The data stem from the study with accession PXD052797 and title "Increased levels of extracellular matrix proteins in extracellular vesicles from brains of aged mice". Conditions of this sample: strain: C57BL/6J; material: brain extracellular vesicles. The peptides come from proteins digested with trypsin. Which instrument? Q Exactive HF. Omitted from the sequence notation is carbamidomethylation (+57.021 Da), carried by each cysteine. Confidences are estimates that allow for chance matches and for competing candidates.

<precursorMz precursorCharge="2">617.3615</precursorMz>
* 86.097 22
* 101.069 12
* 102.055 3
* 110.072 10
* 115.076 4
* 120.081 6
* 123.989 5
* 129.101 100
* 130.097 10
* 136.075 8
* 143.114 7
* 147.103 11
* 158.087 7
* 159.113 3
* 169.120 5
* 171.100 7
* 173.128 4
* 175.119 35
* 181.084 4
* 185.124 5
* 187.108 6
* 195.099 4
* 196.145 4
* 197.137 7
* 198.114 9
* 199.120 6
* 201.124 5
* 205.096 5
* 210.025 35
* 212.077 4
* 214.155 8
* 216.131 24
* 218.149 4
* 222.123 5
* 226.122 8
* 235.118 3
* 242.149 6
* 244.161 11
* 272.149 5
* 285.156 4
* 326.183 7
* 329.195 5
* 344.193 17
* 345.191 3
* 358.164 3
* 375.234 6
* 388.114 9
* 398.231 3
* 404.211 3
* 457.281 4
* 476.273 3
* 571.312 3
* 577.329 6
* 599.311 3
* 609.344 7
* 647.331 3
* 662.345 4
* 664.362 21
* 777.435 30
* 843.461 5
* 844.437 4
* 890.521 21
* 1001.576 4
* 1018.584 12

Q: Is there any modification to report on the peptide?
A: Negative.

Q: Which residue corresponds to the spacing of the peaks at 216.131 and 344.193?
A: The gap amounts to 128.062; the matching residue is glutamine (Q) at residue mass 128.059.

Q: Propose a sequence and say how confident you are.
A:
1. SKQILSTTTVR	near certain

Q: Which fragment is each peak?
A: 86.097: Imm-L/I; 175.119: y1; 216.131: b2; 326.183: b3-H2O; 329.195: b6²⁺; 344.193: b3; 375.234: y3; 457.281: b4; 577.329: y5; 647.331: y6-NH3; 664.362: y6; 777.435: y7; 890.521: y8; 1001.576: y9-NH3; 1018.584: y9